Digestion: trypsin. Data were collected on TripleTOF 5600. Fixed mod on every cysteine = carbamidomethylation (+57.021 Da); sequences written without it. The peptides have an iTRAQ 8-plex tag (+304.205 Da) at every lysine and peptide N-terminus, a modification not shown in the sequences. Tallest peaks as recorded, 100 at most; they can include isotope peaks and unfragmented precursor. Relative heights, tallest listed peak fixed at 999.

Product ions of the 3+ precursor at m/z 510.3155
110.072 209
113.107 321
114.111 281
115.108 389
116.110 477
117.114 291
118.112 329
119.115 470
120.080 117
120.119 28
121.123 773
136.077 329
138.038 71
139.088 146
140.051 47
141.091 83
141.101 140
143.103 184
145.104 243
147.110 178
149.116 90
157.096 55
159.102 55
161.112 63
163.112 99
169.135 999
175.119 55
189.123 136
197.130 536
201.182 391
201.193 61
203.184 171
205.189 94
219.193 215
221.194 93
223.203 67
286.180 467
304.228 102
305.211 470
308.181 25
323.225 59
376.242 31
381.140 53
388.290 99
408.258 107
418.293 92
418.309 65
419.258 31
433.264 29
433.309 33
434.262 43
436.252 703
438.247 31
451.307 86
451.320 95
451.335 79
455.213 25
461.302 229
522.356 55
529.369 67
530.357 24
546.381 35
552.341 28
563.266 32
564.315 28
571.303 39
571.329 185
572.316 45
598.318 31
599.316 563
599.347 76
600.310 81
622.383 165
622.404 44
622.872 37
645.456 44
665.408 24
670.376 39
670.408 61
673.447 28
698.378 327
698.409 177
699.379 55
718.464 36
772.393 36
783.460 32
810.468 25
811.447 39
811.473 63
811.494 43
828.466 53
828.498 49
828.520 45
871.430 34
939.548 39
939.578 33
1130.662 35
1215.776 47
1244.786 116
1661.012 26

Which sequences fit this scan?
MYVLKPVA
P(correct): 99%

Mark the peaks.
y2	189.123
y3	286.180
y4	718.464
b1	436.252
b2	599.316
b3	698.378
b4	811.473
b5²⁺	622.383
a1	408.258
a2	571.329
a3	670.376
internal VLK	645.456
imm. Y	136.077
cleaved tag	305.211
reporter	113.107
reporter	114.111
reporter	115.108
reporter	116.110
reporter	117.114
reporter	118.112
reporter	119.115
reporter	120.119
reporter	121.123
b3+i	699.379

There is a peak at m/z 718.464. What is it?
m/z 718.464 is labelled y4, which refers to the last 4 residues (KPVA), charge 1+.